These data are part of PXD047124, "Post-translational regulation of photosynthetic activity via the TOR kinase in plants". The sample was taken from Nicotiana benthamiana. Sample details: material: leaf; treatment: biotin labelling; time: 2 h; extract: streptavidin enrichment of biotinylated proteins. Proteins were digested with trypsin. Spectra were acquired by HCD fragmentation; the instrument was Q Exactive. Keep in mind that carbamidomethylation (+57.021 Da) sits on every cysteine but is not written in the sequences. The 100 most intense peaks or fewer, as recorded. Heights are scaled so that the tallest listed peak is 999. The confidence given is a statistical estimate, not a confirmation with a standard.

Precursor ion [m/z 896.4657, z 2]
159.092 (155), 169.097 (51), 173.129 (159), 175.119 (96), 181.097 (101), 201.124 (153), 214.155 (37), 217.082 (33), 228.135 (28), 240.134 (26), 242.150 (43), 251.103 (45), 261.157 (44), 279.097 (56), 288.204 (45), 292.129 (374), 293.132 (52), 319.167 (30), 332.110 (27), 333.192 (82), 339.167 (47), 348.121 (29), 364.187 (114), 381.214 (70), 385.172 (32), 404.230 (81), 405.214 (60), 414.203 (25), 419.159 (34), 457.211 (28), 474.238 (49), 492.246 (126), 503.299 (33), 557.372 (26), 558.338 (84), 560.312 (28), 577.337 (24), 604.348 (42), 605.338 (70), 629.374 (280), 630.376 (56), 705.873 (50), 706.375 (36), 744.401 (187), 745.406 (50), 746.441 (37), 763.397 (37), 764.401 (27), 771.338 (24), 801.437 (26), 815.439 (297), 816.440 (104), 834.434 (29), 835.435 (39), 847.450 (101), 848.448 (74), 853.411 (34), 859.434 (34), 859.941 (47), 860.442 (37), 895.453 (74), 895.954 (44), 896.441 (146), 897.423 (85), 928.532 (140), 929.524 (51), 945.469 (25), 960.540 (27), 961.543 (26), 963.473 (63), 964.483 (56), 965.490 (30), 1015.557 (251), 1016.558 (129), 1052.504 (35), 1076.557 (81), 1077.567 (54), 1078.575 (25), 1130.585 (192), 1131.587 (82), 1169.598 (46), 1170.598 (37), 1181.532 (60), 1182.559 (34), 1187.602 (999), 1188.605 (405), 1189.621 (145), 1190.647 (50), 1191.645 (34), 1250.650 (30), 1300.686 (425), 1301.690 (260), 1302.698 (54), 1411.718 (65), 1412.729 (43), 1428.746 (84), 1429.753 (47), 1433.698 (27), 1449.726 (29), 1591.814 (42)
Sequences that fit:
- SLYQLGDSLADAGNVIR (very strong, 99%)
Calculated mass: 1790.9163 Da | Intensity explained: 66% | Backbone bonds with an ion: 13 of 16 | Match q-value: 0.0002 | Measured neutral mass: 1790.917 Da | Stretches of unproven order: S1-L2, G13-V15
Fragment annotation: 1187.602 [y12], 1300.686 [y13], 1188.605 [y12+i], 292.129 [internal YQ], 815.439 [y8], 629.374 [y6], 1301.690 [y13+i], 1015.557 [y10], 1130.585 [y11], 744.401 [y7], 173.129 [a2], 201.124 [b2], 928.532 [y9], 1016.558 [y10+i], 492.246 [b4], 364.187 [b3], 816.440 [y8+i], 175.119 [y1], 558.338 [y5], 1428.746 [y14], 1131.587 [y11+i], 1411.718 [y14-17], 405.214 [internal LYQ], 630.376 [y6+i], 1302.698 [y13+2i], 293.132 [internal YQ+i], 705.873 [y14-18(2+)], 745.406 [y7+i], 474.238 [b4-18], 1429.753 [y14+i], 1169.598 [y12-18], 288.204 [y2], 242.150 [internal QL], 1412.729 [y14-17+i], 1591.814 [y15], 1170.598 [y12-18+i], 214.155 [internal QL-28], 706.375 [y14-18(2+)+i], 414.203 [internal QLGD]
Further peaks fit a co-eluting peptide: DAVTHLTDAQEWAGGGSM[+15.9949]VGAILGSTK (3+), giving 746.441 [y8], 853.411 [b8], 1052.504 [b10], 1250.650 [y14]